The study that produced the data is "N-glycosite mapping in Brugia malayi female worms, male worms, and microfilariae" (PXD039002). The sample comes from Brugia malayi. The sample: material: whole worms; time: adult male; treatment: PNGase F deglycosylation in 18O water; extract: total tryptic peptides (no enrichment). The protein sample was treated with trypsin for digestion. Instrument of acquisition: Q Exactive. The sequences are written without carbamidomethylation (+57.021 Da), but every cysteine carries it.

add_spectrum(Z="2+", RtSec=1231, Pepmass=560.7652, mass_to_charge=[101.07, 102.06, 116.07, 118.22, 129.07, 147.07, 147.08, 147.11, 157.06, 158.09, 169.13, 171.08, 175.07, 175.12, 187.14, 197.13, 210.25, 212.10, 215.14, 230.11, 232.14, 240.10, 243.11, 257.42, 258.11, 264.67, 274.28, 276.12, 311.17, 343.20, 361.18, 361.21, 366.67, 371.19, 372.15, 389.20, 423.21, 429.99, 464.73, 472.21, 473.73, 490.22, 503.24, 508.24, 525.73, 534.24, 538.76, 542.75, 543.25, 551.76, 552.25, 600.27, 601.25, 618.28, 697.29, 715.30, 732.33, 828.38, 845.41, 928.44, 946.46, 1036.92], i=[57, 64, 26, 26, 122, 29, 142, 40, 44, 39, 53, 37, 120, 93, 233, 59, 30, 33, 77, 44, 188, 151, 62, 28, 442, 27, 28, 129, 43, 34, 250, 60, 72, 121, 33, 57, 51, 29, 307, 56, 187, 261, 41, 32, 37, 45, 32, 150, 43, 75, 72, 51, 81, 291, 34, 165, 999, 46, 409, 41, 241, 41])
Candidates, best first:
1. SSTLNQEEGR (secure, 99%)
Chemical formula: C43H73N15O20
Calculated monoisotopic mass: 1119.5156 Da
Mass error: +0.2 ppm
Intensity explained: 83%
Backbone bonds with an ion: 8 of 9
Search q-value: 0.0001
Neutral mass: 1119.516 Da
Fragment ions: 101.07: immonium Q | 102.06: immonium E | 147.08: a2 | 157.06: b2-H2O | 158.09: y1-NH3 | 175.07: b2 | 175.12: y1 | 187.14: int(TL-CO) | 197.13: int(TL-H2O) | 215.14: int(TL) | 232.14: y2 | 243.11: int(NQ) | 258.11: b3-H2O | 276.12: b3 | 361.18: y3 | 361.21: a4 | 366.67: y6++ | 371.19: b4-H2O | 372.15: int(NQE) | 389.20: b4 | 423.21: y7++ | 464.73: y8-H2O++ | 472.21: y4-H2O | 473.73: y8++ | 490.22: y4 | 503.24: b5 | 508.24: y9-H2O++ | 551.76: precursor-H2O++ | 552.25: precursor-NH3++ | 600.27: y5-H2O | 601.25: y5-NH3 | 618.28: y5 | 715.30: y6-NH3 | 732.33: y6 | 828.38: y7-NH3 | 845.41: y7 | 946.46: y8